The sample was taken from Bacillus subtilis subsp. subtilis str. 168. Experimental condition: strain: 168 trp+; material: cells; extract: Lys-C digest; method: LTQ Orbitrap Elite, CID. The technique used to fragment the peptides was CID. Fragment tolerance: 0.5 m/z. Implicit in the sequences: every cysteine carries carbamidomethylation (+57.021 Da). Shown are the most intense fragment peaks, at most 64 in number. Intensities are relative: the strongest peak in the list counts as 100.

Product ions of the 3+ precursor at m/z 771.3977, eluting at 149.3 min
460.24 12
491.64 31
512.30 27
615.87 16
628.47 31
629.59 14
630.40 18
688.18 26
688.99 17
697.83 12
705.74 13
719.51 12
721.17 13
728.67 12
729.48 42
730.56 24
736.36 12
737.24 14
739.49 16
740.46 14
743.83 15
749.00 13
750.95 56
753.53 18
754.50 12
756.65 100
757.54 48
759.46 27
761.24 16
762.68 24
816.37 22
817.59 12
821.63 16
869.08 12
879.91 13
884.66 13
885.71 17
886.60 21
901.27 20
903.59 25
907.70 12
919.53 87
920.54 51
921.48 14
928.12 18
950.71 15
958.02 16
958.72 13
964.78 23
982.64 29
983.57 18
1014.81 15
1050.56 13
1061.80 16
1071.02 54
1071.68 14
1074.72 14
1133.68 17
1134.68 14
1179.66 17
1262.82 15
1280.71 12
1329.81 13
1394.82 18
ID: LRNVM(ox)VSSFETIYQTAATHK
Certainty: 99%
PTMs: oxidation on M5 | Molecular formula: C101H162N28O32S | Theoretical neutral mass: 2311.1631 Da | Error: +3.5 ppm | Cleavages seen: 11 of 19 | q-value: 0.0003 | Protein match: Glutamate dehydrogenase (rocG, A0AC62A0R1) | Residues: 380-399 | Order taken from the database: L1-M5, T15-A17, T18-K20
Matched peaks: y6 = 628.47, y7 = 756.65, y8 = 919.53, y10 = 1133.68, y12++ = 705.74, y13++ = 749.00, b5 = 630.40, b6 = 729.48, b8 = 903.59, b9 = 1050.56, b10 = 1179.66, b11 = 1280.71, b17++ = 964.78, b15-H2O++ = 884.66, b19-H2O++ = 1074.72, y6 isotope = 629.59, b6 isotope = 730.56, y7 isotope = 757.54, y8 isotope = 920.54, y10 isotope = 1134.68